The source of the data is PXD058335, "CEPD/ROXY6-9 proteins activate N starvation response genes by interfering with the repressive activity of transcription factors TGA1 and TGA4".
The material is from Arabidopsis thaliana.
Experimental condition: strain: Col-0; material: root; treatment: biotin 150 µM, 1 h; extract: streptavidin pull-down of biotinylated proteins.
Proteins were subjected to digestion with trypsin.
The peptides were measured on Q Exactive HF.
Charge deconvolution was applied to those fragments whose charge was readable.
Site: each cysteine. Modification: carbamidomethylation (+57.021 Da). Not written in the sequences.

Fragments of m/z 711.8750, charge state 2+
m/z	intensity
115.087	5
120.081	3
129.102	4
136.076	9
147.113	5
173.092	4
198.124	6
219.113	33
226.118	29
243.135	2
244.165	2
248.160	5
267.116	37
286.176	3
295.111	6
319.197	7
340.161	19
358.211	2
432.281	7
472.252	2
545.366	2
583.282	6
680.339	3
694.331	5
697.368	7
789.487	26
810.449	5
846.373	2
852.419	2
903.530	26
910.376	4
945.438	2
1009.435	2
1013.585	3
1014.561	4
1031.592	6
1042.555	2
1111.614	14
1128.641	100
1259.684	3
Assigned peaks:
y1+ +K: 147.113
y2+ +T: 248.160
y3+ +A: 319.197
y4+ +I: 432.281
y5+ +I: 545.366
y7+ +PF: 789.487
y8+ +N: 903.530
y9+ +Q: 1031.592
y10+ +P: 1128.641
y11+ +M: 1259.684
b2+ +YM: 295.111
y1-H2O+: 129.102
y9-H2O+: 1013.585
y9-NH3+: 1014.561
y10-NH3+: 1111.614
a2+: 267.116
int(AT): 173.092
int(PQ-CO): 198.124
int(PQ): 226.118
int(IAT): 286.176
int(PQN): 340.161
int(PFI): 358.211
int(PQNPFI): 697.368
immonium F: 120.081
immonium Y: 136.076
Candidates, best first: {"YMPQNPFIIATK": "very high, 99%"}
Calculated mass: 1421.7377 Da | Matched intensity: 81% | Cleavages seen: 10 of 11 | Stretches of unproven order: P6-F7